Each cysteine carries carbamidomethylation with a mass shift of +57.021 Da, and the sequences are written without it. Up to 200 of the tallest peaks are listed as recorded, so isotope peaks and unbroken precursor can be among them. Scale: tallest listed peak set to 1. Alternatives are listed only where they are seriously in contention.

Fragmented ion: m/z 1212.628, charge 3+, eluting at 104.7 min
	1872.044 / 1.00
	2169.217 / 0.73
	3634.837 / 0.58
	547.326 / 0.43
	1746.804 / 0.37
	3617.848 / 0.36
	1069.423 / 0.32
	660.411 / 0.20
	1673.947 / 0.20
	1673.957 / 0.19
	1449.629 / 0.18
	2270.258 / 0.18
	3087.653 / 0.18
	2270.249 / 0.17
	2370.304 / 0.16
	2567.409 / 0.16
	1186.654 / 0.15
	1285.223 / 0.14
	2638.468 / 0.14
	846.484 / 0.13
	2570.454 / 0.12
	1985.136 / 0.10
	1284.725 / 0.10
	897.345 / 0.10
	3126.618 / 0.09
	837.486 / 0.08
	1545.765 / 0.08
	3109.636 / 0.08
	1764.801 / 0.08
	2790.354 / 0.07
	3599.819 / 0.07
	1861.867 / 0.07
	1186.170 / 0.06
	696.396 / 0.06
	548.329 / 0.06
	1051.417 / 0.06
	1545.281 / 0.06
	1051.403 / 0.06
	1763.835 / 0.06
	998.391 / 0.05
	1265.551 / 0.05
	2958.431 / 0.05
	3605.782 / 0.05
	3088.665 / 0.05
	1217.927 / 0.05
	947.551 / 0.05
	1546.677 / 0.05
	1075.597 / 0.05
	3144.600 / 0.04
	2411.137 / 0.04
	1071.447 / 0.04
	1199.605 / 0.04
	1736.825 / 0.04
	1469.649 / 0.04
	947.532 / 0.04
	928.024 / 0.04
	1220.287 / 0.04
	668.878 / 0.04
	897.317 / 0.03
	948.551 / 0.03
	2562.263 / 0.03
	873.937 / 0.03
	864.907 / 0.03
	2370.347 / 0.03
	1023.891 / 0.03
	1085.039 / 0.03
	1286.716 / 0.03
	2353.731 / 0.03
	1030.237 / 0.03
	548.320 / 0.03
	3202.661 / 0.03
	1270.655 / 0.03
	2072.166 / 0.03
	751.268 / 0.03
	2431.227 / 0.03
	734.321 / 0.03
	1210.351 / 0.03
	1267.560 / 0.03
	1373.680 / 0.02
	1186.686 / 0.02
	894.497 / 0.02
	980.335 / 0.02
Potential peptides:
1. SGSAMDSNFTAPVTTPSIPTPIQFLQTWLPGFVK - high, 99%
Molecular formula: C168H255N39O49S | Calculated monoisotopic mass: 3634.8382 Da | Explained intensity: 60% | Bond coverage: 18 of 33 | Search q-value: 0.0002 | Observed mass: 3634.862 Da | Residues whose order the peaks leave open: S1-M5, S7-F9, P12-V13, P21-L25, P30-K34
What each peak is:
y5 547.326
y5 M+1 548.329
y6 660.411
y14(2+) 837.486
y7 846.484
b9 897.345
y16-NH3(2+) 928.024
y8 947.532
b10 998.391
b11-H2O 1051.417
b11 1069.423
y9 1075.597
y21(2+) 1186.170
b13 1265.551
b15-H2O 1449.629
b16-H2O 1546.677
y14 1673.947
a18 1736.825
b18-H2O 1746.804
b18 1764.801
b19 1861.867
y16 1872.044
y17 1985.136
y18 2072.166
y19 2169.217
y20 2270.258
y23 2567.409
y24 2638.468
b27 2790.354
b28-H2O 2958.431
y28 3087.653
y28 M+1 3088.665
y29 3202.661

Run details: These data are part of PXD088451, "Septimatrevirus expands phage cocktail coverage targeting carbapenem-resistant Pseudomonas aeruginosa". Proteins were digested with trypsin. Spectrometer: timsTOF HT.